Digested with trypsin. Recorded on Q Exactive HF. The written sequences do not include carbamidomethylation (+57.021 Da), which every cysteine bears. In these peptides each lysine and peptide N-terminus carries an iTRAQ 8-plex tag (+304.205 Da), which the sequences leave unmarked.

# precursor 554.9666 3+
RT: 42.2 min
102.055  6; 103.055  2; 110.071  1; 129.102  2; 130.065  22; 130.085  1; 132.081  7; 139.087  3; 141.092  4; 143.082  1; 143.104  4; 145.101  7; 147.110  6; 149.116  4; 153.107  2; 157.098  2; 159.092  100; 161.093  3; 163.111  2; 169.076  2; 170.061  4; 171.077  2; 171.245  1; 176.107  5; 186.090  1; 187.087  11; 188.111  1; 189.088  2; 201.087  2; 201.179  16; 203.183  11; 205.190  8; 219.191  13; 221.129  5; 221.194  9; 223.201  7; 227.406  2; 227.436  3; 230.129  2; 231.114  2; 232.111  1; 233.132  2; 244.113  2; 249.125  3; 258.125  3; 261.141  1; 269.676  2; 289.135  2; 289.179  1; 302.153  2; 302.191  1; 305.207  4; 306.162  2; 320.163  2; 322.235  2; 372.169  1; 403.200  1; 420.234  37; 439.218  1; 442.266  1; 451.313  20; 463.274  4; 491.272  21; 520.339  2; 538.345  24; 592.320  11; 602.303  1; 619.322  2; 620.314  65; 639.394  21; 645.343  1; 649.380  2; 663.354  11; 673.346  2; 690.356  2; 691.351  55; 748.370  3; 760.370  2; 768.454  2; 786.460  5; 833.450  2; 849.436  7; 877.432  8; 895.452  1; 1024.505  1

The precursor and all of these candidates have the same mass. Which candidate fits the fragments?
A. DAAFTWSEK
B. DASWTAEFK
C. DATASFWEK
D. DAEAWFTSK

D fits best.

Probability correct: 0.99
Interpreted peaks:
102.055  E immonium
159.092  W immonium
201.087  int AE
269.676  y(2)^2+
420.234  b(1)
451.313  y(1)
463.274  a(2)
491.272  b(2)
520.339  y(2)-H2O
538.345  y(2)
592.320  a(3)
602.303  b(3)-H2O
620.314  b(3)
639.394  y(3)
663.354  a(4)
673.346  b(4)-H2O
691.351  b(4)
768.454  y(4)-H2O
786.460  y(4)
849.436  a(5)
877.432  b(5)
1024.505  b(6)